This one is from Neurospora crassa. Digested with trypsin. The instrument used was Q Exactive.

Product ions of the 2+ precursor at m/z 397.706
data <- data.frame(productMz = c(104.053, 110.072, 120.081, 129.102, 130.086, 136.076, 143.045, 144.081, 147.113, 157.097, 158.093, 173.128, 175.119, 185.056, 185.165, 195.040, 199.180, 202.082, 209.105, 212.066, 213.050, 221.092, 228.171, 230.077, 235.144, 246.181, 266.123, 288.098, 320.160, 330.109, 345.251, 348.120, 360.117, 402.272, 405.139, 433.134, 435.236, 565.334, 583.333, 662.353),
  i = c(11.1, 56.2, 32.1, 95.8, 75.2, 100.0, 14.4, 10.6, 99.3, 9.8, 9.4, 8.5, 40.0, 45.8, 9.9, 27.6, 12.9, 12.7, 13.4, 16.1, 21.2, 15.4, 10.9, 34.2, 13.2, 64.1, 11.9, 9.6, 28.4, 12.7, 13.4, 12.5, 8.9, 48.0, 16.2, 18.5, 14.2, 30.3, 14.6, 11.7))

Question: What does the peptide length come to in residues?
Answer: The peptide is 7 residues long.

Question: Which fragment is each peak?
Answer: {"y1+": 147.113, "y2+": 246.181, "y3+": 345.251, "y4+": 402.272, "y5+": 565.334, "b2+": 230.077, "y1-H2O+": 129.102, "y1-NH3+": 130.086, "y2-H2O+": 228.171, "y6-NH3+": 662.353, "b2-H2O+": 212.066, "b2-NH3+": 213.050, "b4-NH3+": 433.134, "a2+": 202.082, "internal-GV": 157.097, "internal-YG": 221.092, "internal-YGV": 320.160, "imm(Y)": 136.076}

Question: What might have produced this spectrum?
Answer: DNYGVVK (0.99)

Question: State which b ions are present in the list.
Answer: b2.

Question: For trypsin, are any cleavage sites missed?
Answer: Zero missed sites.